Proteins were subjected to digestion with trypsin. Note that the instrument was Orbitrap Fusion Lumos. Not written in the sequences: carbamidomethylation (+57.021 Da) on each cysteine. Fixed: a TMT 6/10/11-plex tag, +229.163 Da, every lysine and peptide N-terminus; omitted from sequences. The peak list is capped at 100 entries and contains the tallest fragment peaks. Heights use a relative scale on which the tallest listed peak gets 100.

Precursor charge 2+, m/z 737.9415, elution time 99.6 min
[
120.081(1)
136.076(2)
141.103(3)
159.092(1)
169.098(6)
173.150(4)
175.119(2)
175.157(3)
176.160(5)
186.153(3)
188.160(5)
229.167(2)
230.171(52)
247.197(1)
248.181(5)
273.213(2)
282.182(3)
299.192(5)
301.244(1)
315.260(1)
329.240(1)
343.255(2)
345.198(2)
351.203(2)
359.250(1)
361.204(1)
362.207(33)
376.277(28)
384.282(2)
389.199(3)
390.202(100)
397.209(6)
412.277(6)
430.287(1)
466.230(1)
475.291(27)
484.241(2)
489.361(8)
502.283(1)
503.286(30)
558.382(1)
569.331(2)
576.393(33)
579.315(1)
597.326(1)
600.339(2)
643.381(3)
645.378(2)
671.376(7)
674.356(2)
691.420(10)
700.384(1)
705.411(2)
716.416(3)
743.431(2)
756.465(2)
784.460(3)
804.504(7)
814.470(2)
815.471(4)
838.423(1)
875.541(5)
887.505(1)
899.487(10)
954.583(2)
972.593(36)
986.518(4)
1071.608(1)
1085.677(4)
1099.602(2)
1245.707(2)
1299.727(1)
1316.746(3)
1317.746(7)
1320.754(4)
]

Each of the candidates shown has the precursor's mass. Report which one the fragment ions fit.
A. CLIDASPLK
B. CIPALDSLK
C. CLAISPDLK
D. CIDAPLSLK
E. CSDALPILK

B = CIPALDSLK. Per candidate, the matched b and y ions number 8 for A, 16 for B, 8 for C, 10 for D and 6 for E.

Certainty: confident
Fragment matches: 376.28: y1; 489.36: y2; 576.39: y3; 691.42: y4; 804.50: y5; 875.54: y6; 972.59: y7; 1085.68: y8; 390.20: b1; 503.29: b2; 600.34: b3; 671.38: b4; 784.46: b5; 899.49: b6; 986.52: b7; 1099.60: b8; 359.25: y1-17; 558.38: y3-18; 954.58: y7-18; 362.21: a1; 475.29: a2; 643.38: a4; 756.47: a5; 1071.61: a8; 141.10: int. PA-28; 169.10: int. PA; 282.18: int. IPA; 397.21: int. PALD; 484.24: int. PALDS; 597.33: int. PALDSL; 230.17: intact tag